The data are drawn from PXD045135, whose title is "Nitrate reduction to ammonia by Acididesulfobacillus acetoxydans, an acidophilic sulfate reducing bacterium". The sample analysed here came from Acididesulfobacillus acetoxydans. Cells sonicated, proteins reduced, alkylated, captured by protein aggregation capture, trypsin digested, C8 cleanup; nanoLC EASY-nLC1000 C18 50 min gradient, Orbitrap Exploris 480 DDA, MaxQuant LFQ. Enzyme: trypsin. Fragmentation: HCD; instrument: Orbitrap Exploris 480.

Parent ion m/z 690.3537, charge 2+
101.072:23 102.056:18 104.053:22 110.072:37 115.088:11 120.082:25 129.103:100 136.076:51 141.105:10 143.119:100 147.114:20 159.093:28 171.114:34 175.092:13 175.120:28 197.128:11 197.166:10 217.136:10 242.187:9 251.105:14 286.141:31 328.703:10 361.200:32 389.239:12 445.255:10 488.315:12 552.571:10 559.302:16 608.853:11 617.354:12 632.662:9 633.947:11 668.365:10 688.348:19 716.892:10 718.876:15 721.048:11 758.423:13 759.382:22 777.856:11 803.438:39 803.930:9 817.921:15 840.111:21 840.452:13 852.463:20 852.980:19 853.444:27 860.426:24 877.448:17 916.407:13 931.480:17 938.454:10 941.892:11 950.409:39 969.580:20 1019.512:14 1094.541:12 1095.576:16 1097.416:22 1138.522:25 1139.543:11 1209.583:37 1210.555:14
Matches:
- GIDYQWEVLEK, confident
Modified residues: none
Monoisotopic mass: 1378.6769 Da
Precursor error: +11.6 ppm
Matched intensity: 41%
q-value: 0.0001
Taxon: Acididesulfobacillus acetoxydans
Neutral mass: 1378.693 Da
Identified fragments:
imm(Q): 101.07
imm(E): 102.06
y1-18: 129.10
imm(Y): 136.08
a2: 143.12
y1: 147.11
imm(W): 159.09
b2: 171.11
b3: 286.14
y3: 389.24
y4: 488.32
y5: 617.35
y6: 803.44
y7: 931.48
y8: 1094.54
y9: 1209.58